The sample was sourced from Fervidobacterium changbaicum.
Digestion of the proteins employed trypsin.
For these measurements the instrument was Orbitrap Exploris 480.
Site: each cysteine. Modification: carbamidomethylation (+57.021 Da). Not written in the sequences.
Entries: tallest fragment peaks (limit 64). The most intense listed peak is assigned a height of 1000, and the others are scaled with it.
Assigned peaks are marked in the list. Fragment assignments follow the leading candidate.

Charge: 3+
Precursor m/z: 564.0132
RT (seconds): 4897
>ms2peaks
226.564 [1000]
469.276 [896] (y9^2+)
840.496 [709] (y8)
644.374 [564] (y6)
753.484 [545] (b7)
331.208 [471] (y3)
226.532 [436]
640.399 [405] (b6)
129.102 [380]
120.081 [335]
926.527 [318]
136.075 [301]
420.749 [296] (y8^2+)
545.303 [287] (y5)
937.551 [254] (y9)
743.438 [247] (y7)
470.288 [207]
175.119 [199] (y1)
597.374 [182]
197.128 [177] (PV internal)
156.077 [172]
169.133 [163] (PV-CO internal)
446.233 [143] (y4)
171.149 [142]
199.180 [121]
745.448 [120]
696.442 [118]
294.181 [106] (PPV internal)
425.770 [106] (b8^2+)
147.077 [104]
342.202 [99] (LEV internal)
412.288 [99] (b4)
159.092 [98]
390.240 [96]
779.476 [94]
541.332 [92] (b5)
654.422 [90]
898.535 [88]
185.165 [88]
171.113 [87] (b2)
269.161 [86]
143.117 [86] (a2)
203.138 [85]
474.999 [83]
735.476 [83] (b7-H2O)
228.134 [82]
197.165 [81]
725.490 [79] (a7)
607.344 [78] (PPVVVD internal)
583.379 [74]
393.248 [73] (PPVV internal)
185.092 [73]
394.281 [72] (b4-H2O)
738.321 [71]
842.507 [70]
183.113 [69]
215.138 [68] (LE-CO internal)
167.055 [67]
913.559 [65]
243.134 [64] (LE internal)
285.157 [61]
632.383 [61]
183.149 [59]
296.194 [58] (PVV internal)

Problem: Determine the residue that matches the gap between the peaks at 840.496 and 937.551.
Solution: Peak-to-peak difference 97.055; matches proline (P), residue mass 97.053.

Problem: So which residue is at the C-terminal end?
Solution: R = arginine.

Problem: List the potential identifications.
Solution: GLKLEVIPPVVVDGVR (confident, 99%)

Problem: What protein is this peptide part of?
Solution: Riboflavin biosynthesis protein (ribF, A0AAE5XDF6), residues 132 to 147.

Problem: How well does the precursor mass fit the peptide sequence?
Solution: The mass error is -0.7 ppm, as the calculated m/z is 564.0136.